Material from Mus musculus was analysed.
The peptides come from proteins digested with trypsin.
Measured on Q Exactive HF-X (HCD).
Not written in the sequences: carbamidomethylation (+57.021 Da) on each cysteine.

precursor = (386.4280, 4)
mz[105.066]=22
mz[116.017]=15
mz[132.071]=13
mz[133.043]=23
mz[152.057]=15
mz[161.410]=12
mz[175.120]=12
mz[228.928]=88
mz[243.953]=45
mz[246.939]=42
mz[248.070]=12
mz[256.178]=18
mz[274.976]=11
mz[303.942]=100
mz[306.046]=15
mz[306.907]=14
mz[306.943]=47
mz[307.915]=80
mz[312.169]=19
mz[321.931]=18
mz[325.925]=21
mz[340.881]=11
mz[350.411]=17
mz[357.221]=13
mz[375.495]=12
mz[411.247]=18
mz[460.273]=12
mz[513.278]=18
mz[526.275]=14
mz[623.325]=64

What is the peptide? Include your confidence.
#1 RVEQCSCPDVHR (99%)

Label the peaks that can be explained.
133.043 immonium C(cam), 175.120 y1, 256.178 b2, 312.169 y5(2+), 357.221 a3, 411.247 y3, 513.278 b4, 526.275 y4, 623.325 y5

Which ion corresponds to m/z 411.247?
The peak at m/z 411.247 comes from y3, that is, the last 3 residues (VHR), charge 1+.

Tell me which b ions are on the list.
b2 and b4.